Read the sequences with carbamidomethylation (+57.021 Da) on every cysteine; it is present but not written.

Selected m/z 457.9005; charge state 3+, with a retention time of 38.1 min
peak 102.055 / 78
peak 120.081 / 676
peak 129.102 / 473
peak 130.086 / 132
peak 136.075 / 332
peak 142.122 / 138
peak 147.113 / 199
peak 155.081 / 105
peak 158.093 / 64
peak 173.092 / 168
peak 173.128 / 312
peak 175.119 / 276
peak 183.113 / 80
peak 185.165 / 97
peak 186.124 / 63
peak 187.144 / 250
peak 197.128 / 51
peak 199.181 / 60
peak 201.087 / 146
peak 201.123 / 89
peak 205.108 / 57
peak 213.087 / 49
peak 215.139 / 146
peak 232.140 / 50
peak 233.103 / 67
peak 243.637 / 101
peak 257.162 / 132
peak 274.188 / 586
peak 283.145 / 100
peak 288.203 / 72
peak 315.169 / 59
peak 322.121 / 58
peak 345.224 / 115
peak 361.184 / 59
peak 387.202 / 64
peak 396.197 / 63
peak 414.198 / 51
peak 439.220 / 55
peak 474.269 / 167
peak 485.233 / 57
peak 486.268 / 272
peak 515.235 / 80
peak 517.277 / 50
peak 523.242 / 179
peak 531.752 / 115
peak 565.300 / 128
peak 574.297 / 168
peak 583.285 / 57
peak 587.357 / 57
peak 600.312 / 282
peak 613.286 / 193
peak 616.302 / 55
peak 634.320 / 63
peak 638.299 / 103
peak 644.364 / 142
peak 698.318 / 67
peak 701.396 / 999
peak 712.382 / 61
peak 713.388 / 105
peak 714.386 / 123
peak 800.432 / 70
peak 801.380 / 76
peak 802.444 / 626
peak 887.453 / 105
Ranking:
1) AEAGGVSSINPDVR - near certain
PTMs: none | Formula: C56H94N18O22 | Theoretical neutral mass: 1370.6790 Da | Error: +0.5 ppm | Order not fixed by the main ion series: A1-E2, A3-V6, P11-D12
Labelled peaks: 102.055 (imm E), 158.093 (y1-NH3), 173.092 (a2), 175.119 (y1), 201.087 (b2), 243.637 (y4++), 257.162 (y2-NH3), 274.188 (y2), 315.169 (internal SIN), 485.233 (b6), 486.268 (y4), 583.285 (y5-NH3), 600.312 (y5), 713.388 (y6), 800.432 (y7), 887.453 (y8)

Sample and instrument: The sample derives from Lathyrus oleraceus. Experimental condition: material: chloroplast membrane fraction; extract: sucrose gradient membrane fraction, in-gel tryptic digest. Proteins were subjected to digestion with trypsin. Mass spectrometer used: Orbitrap Eclipse.